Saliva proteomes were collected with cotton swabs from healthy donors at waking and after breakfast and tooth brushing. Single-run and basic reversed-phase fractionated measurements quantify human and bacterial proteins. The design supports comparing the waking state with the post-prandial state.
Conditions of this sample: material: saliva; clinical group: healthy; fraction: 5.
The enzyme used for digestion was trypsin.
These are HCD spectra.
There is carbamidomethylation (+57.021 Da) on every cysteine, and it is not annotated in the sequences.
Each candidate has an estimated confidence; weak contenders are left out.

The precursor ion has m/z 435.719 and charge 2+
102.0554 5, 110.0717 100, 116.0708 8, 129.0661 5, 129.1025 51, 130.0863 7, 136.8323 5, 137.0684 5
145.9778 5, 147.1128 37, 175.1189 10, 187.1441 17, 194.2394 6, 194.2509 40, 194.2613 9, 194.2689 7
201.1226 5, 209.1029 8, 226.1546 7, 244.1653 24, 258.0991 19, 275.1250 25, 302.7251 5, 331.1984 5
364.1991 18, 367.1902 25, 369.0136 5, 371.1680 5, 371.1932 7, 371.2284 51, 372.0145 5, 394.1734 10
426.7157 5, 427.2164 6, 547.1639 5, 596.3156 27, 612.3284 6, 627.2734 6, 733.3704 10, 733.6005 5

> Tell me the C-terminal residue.
Lysine, symbol K.

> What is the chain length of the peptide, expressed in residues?
Residue count: 7.

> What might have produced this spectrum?
HHHQSPK 0.99

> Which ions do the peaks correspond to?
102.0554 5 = unassigned, 110.0717 100 = immonium H, 116.0708 8 = unassigned, 129.0661 5 = unassigned, 129.1025 51 = y1-H2O+, 130.0863 7 = y1-NH3+, 136.8323 5 = unassigned, 137.0684 5 = unassigned
145.9778 5 = unassigned, 147.1128 37 = y1+, 175.1189 10 = unassigned, 187.1441 17 = unassigned, 194.2394 6 = unassigned, 194.2509 40 = unassigned, 194.2613 9 = unassigned, 194.2689 7 = unassigned
201.1226 5 = unassigned, 209.1029 8 = unassigned, 226.1546 7 = y2-H2O+, 244.1653 24 = y2+, 258.0991 19 = unassigned, 275.1250 25 = b2+, 302.7251 5 = unassigned, 331.1984 5 = y3+
364.1991 18 = unassigned, 367.1902 25 = y6++, 369.0136 5 = unassigned, 371.1680 5 = unassigned, 371.1932 7 = unassigned, 371.2284 51 = unassigned, 372.0145 5 = unassigned, 394.1734 10 = b3-H2O+
426.7157 5 = prec-H2O++, 427.2164 6 = unassigned, 547.1639 5 = unassigned, 596.3156 27 = y5+, 612.3284 6 = unassigned, 627.2734 6 = b5+, 733.3704 10 = y6+, 733.6005 5 = unassigned

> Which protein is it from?
Mucin-7 (MUC7, Q8TAX7), residues 34 to 40.

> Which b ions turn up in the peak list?
b2 and b5.

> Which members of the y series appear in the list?
y1, y2, y3, y5 and y6.

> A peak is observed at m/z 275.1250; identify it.
The signal at m/z 275.1250 is annotated b2+: the first 2 residues (HH), charge 1+.